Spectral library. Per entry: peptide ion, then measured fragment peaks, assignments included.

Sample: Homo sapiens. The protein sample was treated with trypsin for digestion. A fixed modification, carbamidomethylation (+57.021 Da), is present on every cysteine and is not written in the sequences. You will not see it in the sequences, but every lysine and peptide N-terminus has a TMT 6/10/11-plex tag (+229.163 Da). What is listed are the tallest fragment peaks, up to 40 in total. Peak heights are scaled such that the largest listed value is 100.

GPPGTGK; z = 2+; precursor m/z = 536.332
110.072 20
112.087 4
120.081 8
133.097 4
136.076 4
140.734 4
158.092 8
171.650 4
175.119 21
186.152 5
200.917 4
225.101 5
230.170 100 intact tag
248.181 9
259.198 4 a1
270.284 4
287.191 52 b1
299.061 25
357.674 4
376.276 7 y1
384.245 7 b2
393.238 8 y6++
428.212 5
431.238 6
433.299 7 y2
434.899 5
538.319 8 b4
591.367 10 y4
608.325 5
631.360 5
636.319 21
639.367 5 b5
649.281 6
688.423 44 y5
785.474 53 y6
842.490 7
913.528 25
916.550 22
Reliability: confident

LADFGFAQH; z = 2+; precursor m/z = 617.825
101.071 9 imm. Q
101.712 5
102.547 5
108.335 5
110.072 100 imm. H
120.081 65 imm. F
140.603 5
144.457 6
156.077 97 y1
221.102 6
225.009 7
230.171 31 intact tag
248.114 10
267.109 11 y2-NH3
343.257 12 b1
529.319 59 b3
676.384 11 b4
733.412 58 b5
852.482 34 a6
880.473 33 b6
945.111 6
1130.493 7
1162.117 7
Reliability: confident

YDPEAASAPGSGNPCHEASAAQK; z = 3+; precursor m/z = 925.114
110.071 42 imm. H
115.086 5
155.081 5 int PG
212.103 6 int NP
227.102 5 int PE
230.096 5 int PC-CO
230.170 46 intact tag
258.090 7 int PC
267.110 10 int HE
298.141 6 int PEA
365.240 8 a1
376.276 27 y1
385.182 5
393.232 12 b1
395.151 7 int PCH
413.178 17 int PGSGN
436.274 6
487.312 5 y2-NH3
504.335 22 y2
508.261 100 b2
524.196 5 int PCHE
536.296 5
575.373 27 y3
646.409 21 y4
733.313 5
733.442 35 y5
734.345 20
804.479 40 y6
805.387 12 b5
870.923 5
876.431 19 b6
933.522 27 y7
945.446 11 b7-H2O
963.458 18 b7
1006.504 5 a8
1016.491 12 b8-H2O
1034.497 33 b8
1070.580 13 y8
1327.659 14 y10
1446.671 7 b13
Reliability: confident

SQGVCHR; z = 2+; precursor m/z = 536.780
110.072 79 imm. H
112.087 9 imm. R-NH3
115.087 6
116.071 7
133.043 15 imm. C(cam)
155.093 5
158.092 19 y1-NH3
175.119 100 y1
186.153 5
188.160 7
230.170 40 intact tag
252.145 16
270.103 6 int CH-CO
281.070 6
289.207 8 a1
295.151 15 y2-NH3
298.097 16 int CH
312.178 14 y2
317.202 16 b1
412.176 7
417.268 5 a2
445.261 13 b2
455.181 15 y3-NH3
472.208 7 y3
491.276 7
502.283 41 b3
506.764 7
528.267 12 prec-NH3++
573.356 32 a4
601.351 48 b4
628.299 12 y5
670.372 14
733.386 25 a5
756.356 9 y6
761.381 44 b5
843.389 16
870.444 10
897.402 10
900.416 6
914.426 29
Reliability: confident

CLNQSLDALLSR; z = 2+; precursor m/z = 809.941
116.070 7
149.221 6
158.091 9 y1-NH3
167.379 7
175.119 44 y1
225.445 7
230.170 43 intact tag
234.299 7
245.124 15 y2-NH3
254.580 7
259.150 6
277.696 6
301.796 7
326.438 8
362.205 16 a1
390.202 48 b1
475.289 10 a2
559.356 100 y5
617.326 26 b3
703.327 7
730.096 9
832.416 11 b5
965.067 8
1060.521 31 b7
1131.574 16 b8
1389.708 8
1460.759 15
1499.833 8
Reliability: confident